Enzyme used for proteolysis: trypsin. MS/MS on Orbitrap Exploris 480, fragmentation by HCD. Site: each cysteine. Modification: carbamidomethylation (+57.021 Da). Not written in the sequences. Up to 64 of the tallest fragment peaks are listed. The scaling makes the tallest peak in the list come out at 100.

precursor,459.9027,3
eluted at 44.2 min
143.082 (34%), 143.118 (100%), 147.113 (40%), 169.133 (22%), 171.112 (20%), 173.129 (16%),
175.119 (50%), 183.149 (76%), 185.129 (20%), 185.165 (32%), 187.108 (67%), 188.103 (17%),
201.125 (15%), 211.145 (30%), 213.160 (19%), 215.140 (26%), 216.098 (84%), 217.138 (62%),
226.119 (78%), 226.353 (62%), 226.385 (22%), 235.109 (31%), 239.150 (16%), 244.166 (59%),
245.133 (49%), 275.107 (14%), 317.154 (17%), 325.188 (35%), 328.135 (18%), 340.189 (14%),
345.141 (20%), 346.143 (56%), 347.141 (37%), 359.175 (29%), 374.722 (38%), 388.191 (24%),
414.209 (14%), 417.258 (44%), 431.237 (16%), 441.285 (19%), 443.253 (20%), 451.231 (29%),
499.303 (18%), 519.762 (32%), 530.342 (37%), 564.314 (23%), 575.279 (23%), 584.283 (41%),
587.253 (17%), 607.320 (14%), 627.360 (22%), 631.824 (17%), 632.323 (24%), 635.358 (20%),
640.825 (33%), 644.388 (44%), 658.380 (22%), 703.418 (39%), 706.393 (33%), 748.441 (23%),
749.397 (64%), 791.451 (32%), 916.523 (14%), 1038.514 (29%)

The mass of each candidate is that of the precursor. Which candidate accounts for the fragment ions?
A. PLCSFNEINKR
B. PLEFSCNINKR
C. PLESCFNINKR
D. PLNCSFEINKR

C; PLESCFNINKR.

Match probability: 99%
Marked peaks: y1 (175.119), a2 (183.149), b2 (211.145), b3 (340.189), y3 (417.258), y8^2 (519.762), y4 (530.342), y9-H2O^2 (575.279), y9^2 (584.283), b5 (587.253), y5-NH3 (627.360), y10-H2O^2 (631.824), y10-H2O^2 13C (632.323), y10^2 (640.825), y5 (644.388), y6 (791.451), y8 (1038.514)